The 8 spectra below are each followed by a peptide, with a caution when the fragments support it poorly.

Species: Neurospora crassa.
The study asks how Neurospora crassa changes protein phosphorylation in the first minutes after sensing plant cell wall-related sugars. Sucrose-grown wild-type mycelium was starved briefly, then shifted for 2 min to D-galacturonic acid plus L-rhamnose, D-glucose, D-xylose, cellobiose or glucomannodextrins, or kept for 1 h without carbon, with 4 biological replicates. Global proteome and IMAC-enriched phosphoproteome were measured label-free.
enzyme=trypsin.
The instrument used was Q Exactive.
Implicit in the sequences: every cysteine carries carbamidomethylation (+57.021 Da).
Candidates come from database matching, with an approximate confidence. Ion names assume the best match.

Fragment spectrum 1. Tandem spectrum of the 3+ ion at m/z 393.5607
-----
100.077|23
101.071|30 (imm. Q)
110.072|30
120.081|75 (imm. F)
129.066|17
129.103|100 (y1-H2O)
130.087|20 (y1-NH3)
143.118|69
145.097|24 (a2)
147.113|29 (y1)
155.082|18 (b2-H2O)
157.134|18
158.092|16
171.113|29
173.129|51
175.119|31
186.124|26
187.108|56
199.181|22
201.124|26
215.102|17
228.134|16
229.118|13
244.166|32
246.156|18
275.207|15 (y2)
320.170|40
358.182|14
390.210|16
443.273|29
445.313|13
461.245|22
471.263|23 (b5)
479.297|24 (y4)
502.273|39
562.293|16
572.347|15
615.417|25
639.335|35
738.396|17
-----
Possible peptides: {"ATQAVQVFGKK via the M+2 peak": "very weak", "ATQ[Deamidated]AVQVFGKK via the M+1 peak": "very weak", "ATQAVQ[Deamidated]VFGKK via the M+1 peak": "very weak", "AVGAKHIAFHK": "very weak"}

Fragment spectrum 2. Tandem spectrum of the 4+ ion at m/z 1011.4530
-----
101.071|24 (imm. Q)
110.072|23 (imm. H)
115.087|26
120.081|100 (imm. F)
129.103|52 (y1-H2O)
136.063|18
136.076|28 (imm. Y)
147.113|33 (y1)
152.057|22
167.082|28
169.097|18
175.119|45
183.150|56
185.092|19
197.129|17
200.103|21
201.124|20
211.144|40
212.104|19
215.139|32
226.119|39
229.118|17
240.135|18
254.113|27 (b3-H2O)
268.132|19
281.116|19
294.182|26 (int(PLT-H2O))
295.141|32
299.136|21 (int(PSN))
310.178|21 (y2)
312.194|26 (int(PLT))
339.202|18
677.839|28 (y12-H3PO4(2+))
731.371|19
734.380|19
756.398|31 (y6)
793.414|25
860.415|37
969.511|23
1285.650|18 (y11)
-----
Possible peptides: {"SSPLTSELPNGPDGGDHDSTTPSNPQS[Phospho]PSTMIFADLYK via the M+2 peak": "very weak", "SSPLTSELPN[Deamidated]GPDGGDHDSTTPSNPQS[Phospho]PSTMIFADLYK via the M+1 peak": "very weak"}

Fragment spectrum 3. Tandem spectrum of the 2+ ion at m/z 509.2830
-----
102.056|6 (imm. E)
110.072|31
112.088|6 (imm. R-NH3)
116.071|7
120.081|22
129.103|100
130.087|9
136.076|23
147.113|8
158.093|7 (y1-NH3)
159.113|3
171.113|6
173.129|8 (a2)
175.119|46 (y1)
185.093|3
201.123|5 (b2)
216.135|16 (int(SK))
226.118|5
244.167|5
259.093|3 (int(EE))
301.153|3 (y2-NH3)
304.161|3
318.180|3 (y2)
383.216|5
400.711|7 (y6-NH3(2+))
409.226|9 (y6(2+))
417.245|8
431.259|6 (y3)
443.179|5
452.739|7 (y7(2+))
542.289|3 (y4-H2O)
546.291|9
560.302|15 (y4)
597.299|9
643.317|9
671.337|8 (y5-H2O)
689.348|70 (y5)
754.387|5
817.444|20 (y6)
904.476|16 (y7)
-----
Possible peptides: {"LSKEEIE[Methyl]R": "weak", "LSKEE[Methyl]IER": "very weak", "LSKE[Methyl]EIER": "very weak"}

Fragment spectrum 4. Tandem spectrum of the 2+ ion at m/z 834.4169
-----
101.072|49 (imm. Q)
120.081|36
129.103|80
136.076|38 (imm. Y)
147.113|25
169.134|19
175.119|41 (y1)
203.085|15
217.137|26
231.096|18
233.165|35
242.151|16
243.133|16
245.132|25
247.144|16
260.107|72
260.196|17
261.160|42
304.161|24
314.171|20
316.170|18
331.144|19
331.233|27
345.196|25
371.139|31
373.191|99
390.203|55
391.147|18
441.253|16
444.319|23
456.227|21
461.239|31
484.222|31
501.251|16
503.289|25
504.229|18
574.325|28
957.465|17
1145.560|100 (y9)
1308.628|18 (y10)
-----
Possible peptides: {"KTEYPMMQTWPVR via the M+1 peak": "moderate"}

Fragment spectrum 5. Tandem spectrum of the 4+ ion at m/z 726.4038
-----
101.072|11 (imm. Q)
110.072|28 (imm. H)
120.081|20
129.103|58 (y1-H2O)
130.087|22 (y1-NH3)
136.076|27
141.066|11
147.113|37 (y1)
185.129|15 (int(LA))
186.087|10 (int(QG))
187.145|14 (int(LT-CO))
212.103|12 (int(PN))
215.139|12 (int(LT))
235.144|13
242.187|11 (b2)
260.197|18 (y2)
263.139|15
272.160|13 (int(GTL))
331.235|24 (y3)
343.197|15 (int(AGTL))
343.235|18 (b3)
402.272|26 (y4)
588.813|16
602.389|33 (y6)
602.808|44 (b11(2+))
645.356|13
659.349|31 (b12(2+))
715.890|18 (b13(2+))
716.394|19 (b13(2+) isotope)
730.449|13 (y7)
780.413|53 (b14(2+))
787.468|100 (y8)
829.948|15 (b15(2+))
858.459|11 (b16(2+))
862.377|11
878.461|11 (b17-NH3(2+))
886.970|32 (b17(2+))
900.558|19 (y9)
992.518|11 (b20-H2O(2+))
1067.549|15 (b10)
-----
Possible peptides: {"KLTPNNQGVDHIIEVGGAGTLGQSLAAIK via the M+1 peak": "very strong"}
Chemical formula: C126H213N37O41 | Share of listed intensity explained: 86%

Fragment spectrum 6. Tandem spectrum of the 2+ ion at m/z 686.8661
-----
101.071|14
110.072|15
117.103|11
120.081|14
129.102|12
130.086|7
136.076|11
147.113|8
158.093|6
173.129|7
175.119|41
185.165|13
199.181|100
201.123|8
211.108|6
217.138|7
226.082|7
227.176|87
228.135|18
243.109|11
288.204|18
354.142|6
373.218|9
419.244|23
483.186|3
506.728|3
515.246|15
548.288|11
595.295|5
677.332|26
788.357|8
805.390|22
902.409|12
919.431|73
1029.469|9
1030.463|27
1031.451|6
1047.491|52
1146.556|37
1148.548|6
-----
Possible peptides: not identified

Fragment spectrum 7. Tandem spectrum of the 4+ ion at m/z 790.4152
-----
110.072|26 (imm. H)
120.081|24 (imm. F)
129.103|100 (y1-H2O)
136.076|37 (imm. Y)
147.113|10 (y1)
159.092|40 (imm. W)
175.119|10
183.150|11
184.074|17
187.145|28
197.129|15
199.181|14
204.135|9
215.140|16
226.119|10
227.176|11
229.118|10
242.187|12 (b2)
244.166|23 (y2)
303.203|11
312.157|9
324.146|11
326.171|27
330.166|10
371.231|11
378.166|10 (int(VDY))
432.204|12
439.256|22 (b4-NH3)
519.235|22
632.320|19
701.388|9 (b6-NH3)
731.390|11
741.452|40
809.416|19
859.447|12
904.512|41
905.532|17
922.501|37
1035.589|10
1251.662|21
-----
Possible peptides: {"LKVDYVDLFLIHWPIAAEKDEATNMPK via the M+2 peak": "very weak", "LKVDYVDLFLIHWPIAAEKDEATN[Deamidated]MPK via the M+1 peak": "very weak"}

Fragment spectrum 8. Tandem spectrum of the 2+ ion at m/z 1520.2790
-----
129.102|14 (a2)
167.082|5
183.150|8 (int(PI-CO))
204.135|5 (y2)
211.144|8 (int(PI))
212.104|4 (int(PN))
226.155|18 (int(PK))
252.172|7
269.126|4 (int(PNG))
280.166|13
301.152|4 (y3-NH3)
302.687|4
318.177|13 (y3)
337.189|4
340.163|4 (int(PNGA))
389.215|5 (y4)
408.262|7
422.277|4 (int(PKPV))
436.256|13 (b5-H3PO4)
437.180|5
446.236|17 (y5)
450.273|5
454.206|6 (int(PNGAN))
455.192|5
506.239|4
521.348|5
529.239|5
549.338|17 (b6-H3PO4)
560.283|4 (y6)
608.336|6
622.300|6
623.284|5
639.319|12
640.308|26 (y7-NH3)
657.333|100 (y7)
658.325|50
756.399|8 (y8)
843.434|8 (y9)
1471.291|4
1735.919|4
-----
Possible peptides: {"VGS[Phospho]PIIPKPVADKEVSGDVNLSVPNGANGK via the M+1 peak": "moderate", "VGSPIIPKPVADKEVS[Phospho]GDVNLSVPNGANGK via the M+1 peak": "very weak"}